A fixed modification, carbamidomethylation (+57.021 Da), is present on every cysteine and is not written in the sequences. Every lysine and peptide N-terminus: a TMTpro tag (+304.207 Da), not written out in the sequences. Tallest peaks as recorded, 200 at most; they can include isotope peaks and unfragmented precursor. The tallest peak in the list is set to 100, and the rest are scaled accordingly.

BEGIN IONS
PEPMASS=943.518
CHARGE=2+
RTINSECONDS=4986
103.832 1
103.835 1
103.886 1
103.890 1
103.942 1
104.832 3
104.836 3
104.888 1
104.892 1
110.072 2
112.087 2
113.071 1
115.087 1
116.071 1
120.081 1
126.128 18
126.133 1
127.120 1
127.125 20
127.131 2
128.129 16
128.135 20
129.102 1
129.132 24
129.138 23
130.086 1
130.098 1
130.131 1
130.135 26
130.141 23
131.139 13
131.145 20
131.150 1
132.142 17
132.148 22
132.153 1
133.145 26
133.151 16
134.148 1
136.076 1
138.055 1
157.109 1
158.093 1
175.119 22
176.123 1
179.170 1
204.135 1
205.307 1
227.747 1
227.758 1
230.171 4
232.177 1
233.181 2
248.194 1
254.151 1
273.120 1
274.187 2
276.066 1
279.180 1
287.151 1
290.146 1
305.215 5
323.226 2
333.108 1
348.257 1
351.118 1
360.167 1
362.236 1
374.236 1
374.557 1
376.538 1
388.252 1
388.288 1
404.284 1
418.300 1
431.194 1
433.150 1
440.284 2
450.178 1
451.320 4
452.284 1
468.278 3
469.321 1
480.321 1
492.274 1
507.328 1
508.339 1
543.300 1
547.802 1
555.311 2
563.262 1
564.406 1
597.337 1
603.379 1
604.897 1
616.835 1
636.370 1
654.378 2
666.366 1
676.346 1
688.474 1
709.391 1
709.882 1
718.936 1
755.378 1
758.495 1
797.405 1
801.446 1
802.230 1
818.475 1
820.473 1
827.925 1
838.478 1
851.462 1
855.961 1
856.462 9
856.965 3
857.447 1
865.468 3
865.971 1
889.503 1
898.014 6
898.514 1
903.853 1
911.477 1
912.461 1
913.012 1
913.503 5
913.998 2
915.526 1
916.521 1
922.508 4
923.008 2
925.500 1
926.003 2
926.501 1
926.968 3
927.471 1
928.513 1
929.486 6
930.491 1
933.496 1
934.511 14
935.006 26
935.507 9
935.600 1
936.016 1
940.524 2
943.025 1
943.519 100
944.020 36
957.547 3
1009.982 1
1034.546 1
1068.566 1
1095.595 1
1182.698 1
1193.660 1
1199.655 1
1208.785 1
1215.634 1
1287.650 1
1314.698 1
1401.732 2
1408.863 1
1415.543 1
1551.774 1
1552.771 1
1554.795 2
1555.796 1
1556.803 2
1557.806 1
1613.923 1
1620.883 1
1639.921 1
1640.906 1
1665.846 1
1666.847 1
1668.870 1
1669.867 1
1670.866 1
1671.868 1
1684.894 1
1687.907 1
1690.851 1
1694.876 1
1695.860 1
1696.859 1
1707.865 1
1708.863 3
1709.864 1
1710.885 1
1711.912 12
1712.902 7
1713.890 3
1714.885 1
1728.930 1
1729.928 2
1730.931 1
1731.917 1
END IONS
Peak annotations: 175.119 = y1+ +R | 290.146 = y2+ +D | 450.178 = y3+ +C | 563.262 = y4+ +L | 676.346 = y5+ +L | 929.486 = y8+ +PGV | 543.300 = y9++ +R | 616.835 = y10++ +F | 666.366 = y11++ +V | 709.882 = y12++ +S | 468.278 = b1+ +Y | 555.311 = b2+ +S | 654.378 = b3+ +V | 801.446 = b4+ +F | 957.547 = b5+ +R | 718.936 = b10++ | 1711.912 = b12+ +CD | 856.462 = b12++ | 157.109 = y1-H2O+ | 158.093 = y1-NH3+ | 273.120 = y2-NH3+ | 433.150 = y3-NH3+ | 911.477 = y8-H2O+ | 912.461 = y8-NH3+ | 1068.566 = y9-NH3+ | 1215.634 = y10-NH3+ | 1314.698 = y11-NH3+ | 1401.732 = y12-NH3+ | 636.370 = b3-H2O+ | 940.524 = b5-NH3+ | 547.802 = b7-NH3++ | 1193.660 = b8-NH3+ | 597.337 = b8-NH3++ | 1694.876 = b12-NH3+ | 440.284 = a1+ | 934.511 = p-H2O++ | 935.006 = p-NH3++ | 943.519 = p++ | 254.151 = int. PGV | 276.066 = int. CD | 480.321 = int. PGVLL | 112.087 = imm. R-NH3 | 120.081 = imm. F | 136.076 = imm. Y | 305.215 = intact tag | 126.128 = reporter | 126.133 = reporter | 127.120 = reporter | 127.125 = reporter | 127.131 = reporter | 128.129 = reporter | 128.135 = reporter | 129.132 = reporter | 129.138 = reporter | 130.131 = reporter | 130.135 = reporter | 130.141 = reporter | 131.139 = reporter | 131.145 = reporter | 131.150 = reporter | 132.142 = reporter | 132.148 = reporter | 132.153 = reporter | 133.145 = reporter | 133.151 = reporter | 134.148 = reporter | 176.123 = y1+ isotope | 856.965 = b12++ isotope | 930.491 = y8+ isotope | 935.507 = p-NH3++ isotope | 936.016 = p-NH3++ 2nd isotope | 944.020 = p++ isotope | 1712.902 = b12+ isotope
Sequence: YSVFRPGVLLCDR (prob. 99%)
Calculated mass: 1885.0205 Da
Explained intensity: 81%
Bond coverage: 10 of 12
Residues the ladder does not order: P6-V8

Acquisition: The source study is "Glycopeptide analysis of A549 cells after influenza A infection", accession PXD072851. Experimental condition: organism: Homo sapiens; influenza A virus; strain: A549; material: cells; fraction: F14. The sample was digested using trypsin. Fragmentation: HCD.